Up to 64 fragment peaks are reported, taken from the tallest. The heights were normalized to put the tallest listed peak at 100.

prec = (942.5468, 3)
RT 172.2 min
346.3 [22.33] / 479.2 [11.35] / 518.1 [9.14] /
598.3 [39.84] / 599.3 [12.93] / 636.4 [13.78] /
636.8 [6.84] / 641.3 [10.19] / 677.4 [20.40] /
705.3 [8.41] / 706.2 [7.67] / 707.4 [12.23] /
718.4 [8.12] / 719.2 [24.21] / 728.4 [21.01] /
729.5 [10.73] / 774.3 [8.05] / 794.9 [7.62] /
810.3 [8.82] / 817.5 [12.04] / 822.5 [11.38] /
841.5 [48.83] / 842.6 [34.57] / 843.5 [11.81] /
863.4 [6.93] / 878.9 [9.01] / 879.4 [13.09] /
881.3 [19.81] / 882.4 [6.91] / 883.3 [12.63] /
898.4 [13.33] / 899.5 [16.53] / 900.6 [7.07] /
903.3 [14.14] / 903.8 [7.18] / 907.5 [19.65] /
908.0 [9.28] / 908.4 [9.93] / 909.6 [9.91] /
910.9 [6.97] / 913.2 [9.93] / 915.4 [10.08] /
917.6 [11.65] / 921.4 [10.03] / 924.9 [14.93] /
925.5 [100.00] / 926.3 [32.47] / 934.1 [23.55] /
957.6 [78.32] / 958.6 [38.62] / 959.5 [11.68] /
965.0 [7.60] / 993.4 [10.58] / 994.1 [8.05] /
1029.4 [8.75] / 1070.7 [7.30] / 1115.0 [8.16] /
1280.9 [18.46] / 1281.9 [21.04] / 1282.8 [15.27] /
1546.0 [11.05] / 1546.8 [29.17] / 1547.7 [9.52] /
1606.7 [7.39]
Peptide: [+304.2071]-VNPILGPQM[+15.9949]FQPILPYVFK[+304.2071]
Chance of being right: 99%
Chemical formula: C124[13C]14H215N25[15N]4O31S
Error: -0.9 ppm
Explained intensity: 33%
Cleavages seen: 9 of 18
Protein: Importin-11 (IPO11, Q9UI26)
Protein positions: 758-776
Protein's organism: Homo sapiens
Measured neutral mass: 2824.619 Da
Stretches of unproven order: V1-N2, P3-I4, P7-M9, Q11-I13, P15-V17, F18-K19
Ions assigned: 598.3 -> y2 | 957.6 -> y5 | 479.2 -> y5++ | 1070.7 -> y6 | 705.3 -> y9++ | 965.0 -> y13++ | 993.4 -> y14++ | 518.1 -> b2 | 728.4 -> b4 | 841.5 -> b5 | 898.4 -> b6 | 636.4 -> b9++ | 878.9 -> b13++ | 1115.0 -> b17++ | 599.3 -> y2 13C | 729.5 -> b4 13C | 958.6 -> y5 13C

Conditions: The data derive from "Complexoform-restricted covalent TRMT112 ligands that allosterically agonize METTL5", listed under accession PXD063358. Sample species: Homo sapiens. The sample: strain: Ramos; material: cells; extract: streptavidin enrichment of probe-labelled proteins (protein-directed ABPP); method: TMT multiplex, MS3, Orbitrap; multiplexed conditions: DMSO or competitors FWG-1A, FWG-1B, FWG-2A, FWG-2B (50 µM, 3 h) followed by alkyne probes FWG-3A, FWG-3B, FWG-4A, FWG-4B (10 µM, 1 h); fraction: 03. Proteins were cut into peptides with trypsin. The method of fragmentation was CID. MS2 resolution: low (0.5 m/z tolerance).